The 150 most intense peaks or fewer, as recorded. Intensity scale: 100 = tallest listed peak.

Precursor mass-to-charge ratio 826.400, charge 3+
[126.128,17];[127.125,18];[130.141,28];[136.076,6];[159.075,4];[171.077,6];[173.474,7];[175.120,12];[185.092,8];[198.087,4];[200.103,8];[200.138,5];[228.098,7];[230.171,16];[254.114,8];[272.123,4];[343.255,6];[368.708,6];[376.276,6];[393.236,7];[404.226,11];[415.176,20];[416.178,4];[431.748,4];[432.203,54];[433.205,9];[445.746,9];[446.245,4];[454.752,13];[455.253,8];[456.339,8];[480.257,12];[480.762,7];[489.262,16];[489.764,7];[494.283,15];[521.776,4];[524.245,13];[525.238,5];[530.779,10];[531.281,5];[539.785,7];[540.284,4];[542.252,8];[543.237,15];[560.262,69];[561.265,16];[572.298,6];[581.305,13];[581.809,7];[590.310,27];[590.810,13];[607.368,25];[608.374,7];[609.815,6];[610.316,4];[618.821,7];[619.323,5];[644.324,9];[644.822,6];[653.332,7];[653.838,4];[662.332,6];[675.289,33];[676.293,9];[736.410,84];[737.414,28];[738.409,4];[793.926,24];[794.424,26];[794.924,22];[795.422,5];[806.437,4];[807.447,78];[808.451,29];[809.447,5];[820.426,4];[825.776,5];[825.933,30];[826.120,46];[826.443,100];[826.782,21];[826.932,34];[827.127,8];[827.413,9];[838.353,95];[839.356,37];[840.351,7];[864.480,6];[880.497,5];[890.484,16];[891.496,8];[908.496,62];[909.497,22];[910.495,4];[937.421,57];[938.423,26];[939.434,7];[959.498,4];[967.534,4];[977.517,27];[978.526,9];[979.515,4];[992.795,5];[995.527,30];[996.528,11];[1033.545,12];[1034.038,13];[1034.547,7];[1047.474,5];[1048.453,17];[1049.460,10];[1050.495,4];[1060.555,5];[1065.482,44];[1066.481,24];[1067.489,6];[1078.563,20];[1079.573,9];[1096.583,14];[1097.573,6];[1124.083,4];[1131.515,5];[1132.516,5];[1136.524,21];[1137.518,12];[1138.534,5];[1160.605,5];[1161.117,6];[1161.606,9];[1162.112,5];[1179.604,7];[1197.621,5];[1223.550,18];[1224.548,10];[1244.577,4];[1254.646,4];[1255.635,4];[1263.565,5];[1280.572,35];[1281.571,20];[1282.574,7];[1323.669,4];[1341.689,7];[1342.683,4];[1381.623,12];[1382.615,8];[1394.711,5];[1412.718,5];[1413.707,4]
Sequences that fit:
1) (+229.16)-YTLEATSTTGSAQVYDQPC(+57.02)R (prob. 99%)
Modified residues: a TMT 6/10/11-plex tag on the N-terminus and carbamidomethylation on C19 | Molecular formula: C102[13C]4H166N27[15N]O38S | Protein match: Chitinase (CHLRE_10g458350v5, A0A2K3DBP7)
Peak labels: 126.128 is tag reporter, 127.125 is tag reporter, 130.141 is tag reporter, 136.076 is imm Y, 159.075 is internal TG, 175.120 is y1, 200.103 is internal AQ, 230.171 is intact tag, 272.123 is y4-NH3(2+), 393.236 is b1, 415.176 is y3-NH3, 416.178 is y3-NH3+i, 432.203 is y3, 433.205 is y3+i, 494.283 is b2, 524.245 is y8-H2O(2+), 542.252 is y4-H2O, 543.237 is y4-NH3, 560.262 is y4, 561.265 is y4+i, 607.368 is b3, 608.374 is b3+i, 675.289 is y5, 676.293 is y5+i, 736.410 is b4, 737.414 is b4+i, 807.447 is b5, 808.451 is b5+i, 838.353 is y6, 839.356 is y6+i, 880.497 is a6, 890.484 is b6-H2O, 908.496 is b6, 909.497 is b6+i, 910.495 is b6+2i, 937.421 is y7, 938.423 is y7+i, 939.434 is y7+2i, 967.534 is a7, 977.517 is b7-H2O, 978.526 is b7-H2O+i, 995.527 is b7, 996.528 is b7+i, 1047.474 is y8-H2O, 1048.453 is y8-NH3, 1049.460 is y8-NH3+i, 1065.482 is y8, 1066.481 is y8+i, 1067.489 is y8+2i, 1078.563 is b8-H2O, 1079.573 is b8-H2O+i, 1096.583 is b8, 1136.524 is y9, 1137.518 is y9+i, 1179.604 is b9-H2O, 1197.621 is b9, 1223.550 is y10, 1224.548 is y10+i, 1254.646 is b10, 1280.572 is y11, 1281.571 is y11+i, 1282.574 is y11+2i, 1323.669 is b11-H2O, 1341.689 is b11, 1342.683 is b11+i, 1381.623 is y12, 1382.615 is y12+i, 1394.711 is b12-H2O, 1412.718 is b12

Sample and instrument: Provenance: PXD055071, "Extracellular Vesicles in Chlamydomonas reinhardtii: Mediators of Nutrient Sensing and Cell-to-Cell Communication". In terms of species, the sample is from Chlamydomonas reinhardtii. Conditions of this sample: material: extracellular vesicles from culture medium. Protease for the digest: trypsin. Instrument = Orbitrap Fusion; fragmentation = HCD.